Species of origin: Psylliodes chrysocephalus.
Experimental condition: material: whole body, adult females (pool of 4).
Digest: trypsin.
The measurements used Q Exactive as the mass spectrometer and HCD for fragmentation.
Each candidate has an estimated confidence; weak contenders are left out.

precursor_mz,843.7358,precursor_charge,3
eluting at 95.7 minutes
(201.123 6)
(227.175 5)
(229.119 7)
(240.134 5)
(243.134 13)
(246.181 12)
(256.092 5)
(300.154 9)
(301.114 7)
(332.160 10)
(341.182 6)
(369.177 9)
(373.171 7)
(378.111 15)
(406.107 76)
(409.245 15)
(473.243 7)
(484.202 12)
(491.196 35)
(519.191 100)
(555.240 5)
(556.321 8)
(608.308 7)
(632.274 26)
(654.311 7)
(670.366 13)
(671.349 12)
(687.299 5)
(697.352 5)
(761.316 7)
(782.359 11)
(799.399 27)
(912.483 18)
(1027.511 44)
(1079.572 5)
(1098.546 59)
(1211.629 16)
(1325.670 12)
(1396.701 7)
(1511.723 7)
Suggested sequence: C(+39.99)DFLLEGSLDANLADIENFYVK 0.70
Ion assignments:
y2	246.181
y3	409.245
y6	799.399
y7	912.483
y8	1027.511
y9	1098.546
y10	1211.629
y11	1325.670
y12	1396.701
y13	1511.723
b3	406.107
b4	519.191
b5	632.274
b6	761.316
a3	378.111
a4	491.196
internal-SL	201.123
internal-LL	227.175
internal-LD	229.119
internal-LE	243.134
internal-LEG	300.154
internal-DAN	301.114
internal-GSLD	373.171